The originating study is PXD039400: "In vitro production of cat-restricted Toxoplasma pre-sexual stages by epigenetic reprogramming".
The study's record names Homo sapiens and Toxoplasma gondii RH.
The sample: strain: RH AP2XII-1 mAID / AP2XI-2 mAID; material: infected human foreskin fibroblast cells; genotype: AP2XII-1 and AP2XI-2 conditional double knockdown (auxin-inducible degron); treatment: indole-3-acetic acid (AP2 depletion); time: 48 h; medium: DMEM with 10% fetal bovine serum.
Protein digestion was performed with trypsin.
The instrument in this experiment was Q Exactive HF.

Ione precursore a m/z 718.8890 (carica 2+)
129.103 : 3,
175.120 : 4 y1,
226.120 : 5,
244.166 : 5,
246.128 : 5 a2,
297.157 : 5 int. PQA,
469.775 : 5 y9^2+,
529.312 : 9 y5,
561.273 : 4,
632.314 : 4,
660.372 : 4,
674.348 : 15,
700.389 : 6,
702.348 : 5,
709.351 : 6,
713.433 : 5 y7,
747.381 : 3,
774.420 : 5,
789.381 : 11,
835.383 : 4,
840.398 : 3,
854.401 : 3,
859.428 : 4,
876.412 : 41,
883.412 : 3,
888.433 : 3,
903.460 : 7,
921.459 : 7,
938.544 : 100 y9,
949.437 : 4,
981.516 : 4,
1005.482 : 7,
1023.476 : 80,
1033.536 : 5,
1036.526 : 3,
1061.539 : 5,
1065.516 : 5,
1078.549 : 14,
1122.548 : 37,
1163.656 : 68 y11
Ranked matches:
1. C(+57.02)IPQPQALPGSLR: 90%
Mods: carbamidomethylation on C1; Elemental formula: C62H105N19O18S; Precursor mass error: +2.0 ppm; Matched intensity: 39%; Backbone bonds with an ion: 5 of 12; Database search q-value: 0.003
Likely also present: VSQVFSDLEQER (2+, m/z 718.86): 674.348: y5, 789.381: y6, 876.412: y7, 1023.476: y8, 1122.548: y9